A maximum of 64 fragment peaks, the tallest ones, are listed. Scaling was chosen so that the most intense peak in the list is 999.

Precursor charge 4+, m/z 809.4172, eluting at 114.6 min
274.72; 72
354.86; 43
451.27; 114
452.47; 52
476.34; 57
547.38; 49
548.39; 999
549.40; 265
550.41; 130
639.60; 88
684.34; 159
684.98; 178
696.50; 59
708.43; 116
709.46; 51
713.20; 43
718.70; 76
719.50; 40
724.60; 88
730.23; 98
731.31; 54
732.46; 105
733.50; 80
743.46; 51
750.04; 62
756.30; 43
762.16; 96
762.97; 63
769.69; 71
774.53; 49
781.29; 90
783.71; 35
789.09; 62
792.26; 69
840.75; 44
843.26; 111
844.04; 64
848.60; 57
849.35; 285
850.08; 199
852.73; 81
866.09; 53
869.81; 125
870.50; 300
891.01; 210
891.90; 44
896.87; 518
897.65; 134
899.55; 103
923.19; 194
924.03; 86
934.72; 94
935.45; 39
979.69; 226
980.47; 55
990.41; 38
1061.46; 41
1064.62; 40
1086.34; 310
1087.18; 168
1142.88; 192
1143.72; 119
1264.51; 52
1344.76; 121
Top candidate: [TMTpro]-QEGIATSDNFMQAFLNVLDQC[Carbamidomethyl]PK[TMTpro], probability 90%
Elemental formula: C129[13C]14H226N32[15N]4O44S2; Share of listed intensity explained: 45%; Cleavages seen: 11 of 22; Neutral mass: 3233.640 Da
Peak labels: 274.72 -> y(2)^2, 354.86 -> y(3)^2, 451.27 -> y(1), 476.34 -> y(5)^2, 548.39 -> y(2), 549.40 -> y(2) 13C, 639.60 -> y(8)^2, 684.34 -> b(10)^2, 708.43 -> y(3), 709.46 -> y(3) 13C, 732.46 -> b(4), 750.04 -> b(11)^2, 769.69 -> y(10)^2, 849.35 -> b(13)^2, 923.19 -> b(14)^2, 934.72 -> y(13)^2, 979.69 -> b(15)^2, 1064.62 -> y(6), 1086.34 -> b(17)^2, 1142.88 -> b(18)^2

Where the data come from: Biological source: Homo sapiens. Retina punches were lysed in SDS/TEAB by bead beating and sonication, then S-Trap trypsin digested and TMTpro 16-plex labelled. The mixture was split into 20 online high-pH fractions, then run on low-pH 140-min RP LC on an Orbitrap Eclipse with SPS-MS3. The sample: material: retina (macular punch inferior to fovea); mixed in multiplex: post-mortem interval 12 h and 18 h, 7 donors; fraction: high pH fraction 32% acetonitrile. Peptides were generated by digestion with trypsin. How were the spectra acquired? On Orbitrap Eclipse, using CID. Fragment masses are of low resolution, good to about 0.5 m/z.